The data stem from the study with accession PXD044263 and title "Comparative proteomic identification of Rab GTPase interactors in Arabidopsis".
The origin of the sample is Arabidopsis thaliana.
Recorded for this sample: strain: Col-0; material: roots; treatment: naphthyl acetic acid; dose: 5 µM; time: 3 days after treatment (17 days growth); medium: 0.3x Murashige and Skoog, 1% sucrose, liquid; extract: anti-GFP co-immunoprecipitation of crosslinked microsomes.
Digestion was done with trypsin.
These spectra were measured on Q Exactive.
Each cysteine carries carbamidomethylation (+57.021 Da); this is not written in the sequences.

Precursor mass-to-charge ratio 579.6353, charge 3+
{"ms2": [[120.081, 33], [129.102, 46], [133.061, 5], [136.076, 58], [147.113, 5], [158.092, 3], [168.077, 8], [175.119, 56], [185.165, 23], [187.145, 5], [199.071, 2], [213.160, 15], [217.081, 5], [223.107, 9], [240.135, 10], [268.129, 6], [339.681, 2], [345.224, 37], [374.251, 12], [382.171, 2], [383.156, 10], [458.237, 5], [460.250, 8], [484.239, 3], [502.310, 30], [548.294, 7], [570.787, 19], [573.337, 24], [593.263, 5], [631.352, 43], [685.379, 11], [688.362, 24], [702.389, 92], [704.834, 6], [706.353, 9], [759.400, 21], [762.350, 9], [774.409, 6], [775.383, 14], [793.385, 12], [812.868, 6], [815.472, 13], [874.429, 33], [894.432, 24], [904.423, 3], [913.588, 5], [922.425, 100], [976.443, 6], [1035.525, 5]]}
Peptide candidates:
#1 GSYRELSEIAEQAKR (confidence 0.99)
Theoretical neutral mass: 1735.8853 Da | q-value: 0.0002 | Measured neutral mass: 1735.884 Da | Residues the ladder does not order: G1-E5, A13-K14
What each peak is: 136.076 is imm. Y | 158.092 is y1-17 | 175.119 is y1 | 199.071 is internal-SE-18 | 217.081 is internal-SE | 374.251 is y3 | 502.310 is y4 | 593.263 is b5 | 631.352 is y5 | 702.389 is y6 | 706.353 is b6 | 793.385 is b7 | 815.472 is y7 | 894.432 is a8 | 904.423 is b8-18 | 922.425 is b8